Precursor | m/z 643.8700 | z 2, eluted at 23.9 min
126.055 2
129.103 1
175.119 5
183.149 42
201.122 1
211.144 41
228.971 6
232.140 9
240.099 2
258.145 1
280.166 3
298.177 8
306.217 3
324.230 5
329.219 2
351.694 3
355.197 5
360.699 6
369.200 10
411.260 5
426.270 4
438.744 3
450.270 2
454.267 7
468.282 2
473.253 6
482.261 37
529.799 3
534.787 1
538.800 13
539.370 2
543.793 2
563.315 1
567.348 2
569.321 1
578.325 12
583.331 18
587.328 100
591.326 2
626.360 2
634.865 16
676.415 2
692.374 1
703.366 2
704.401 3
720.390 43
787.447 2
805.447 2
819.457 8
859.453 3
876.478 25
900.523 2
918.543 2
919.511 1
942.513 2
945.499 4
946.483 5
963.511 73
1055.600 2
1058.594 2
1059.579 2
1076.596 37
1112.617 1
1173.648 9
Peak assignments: y11²⁺ 587.328, y9 963.511, y6 720.390, a2 183.149, b2 211.144, y9²⁺ 482.261, y10 1076.596, y8 876.478, y5 583.331, prec-H2O²⁺ 634.865, y10²⁺ 538.800, y11-H2O²⁺ 578.325, y3 369.200, y2 232.140, y11 1173.648, y7 819.457, int(PIS) 298.177, int(PISGV) 454.267, y6²⁺ 360.699, y9-H2O²⁺ 473.253, y1 175.119, int(PISG) 355.197, b3 324.230, y9-NH3 946.483, b4 411.260, y9-H2O 945.499, b3-H2O 306.217, y10-H2O²⁺ 529.799, y6-H2O²⁺ 351.694, y8²⁺ 438.744, int(PIS-H2O) 280.166, y8-NH3 859.453, b5 468.282, y10-H2O 1058.594, b6 567.348, int(PISGVH) 591.326, b9 918.543, b8-H2O 787.447, b9-H2O 900.523, b5-H2O 450.270, b10 1055.600, y6-NH3 703.366, int(IS) 201.122, b11 1112.617, int(ISG) 258.145
Leading candidate: LPISGVHTLHGR
Estimated confidence: 0.99
Mods: none
Calculated monoisotopic mass: 1285.7255 Da
Matched intensity: 94%
Bond coverage: 10 of 11
Observed mass: 1285.725 Da

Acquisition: The sample: organism: Metallosphaera javensis and Candidatus Micrarchaeota ARM-1; material: whole cells; treatment: co-culture with symbiont ARM-1. The proteins had been digested by trypsin. Mass spectrometer: Orbitrap Exploris 480. Fragmentation method: HCD.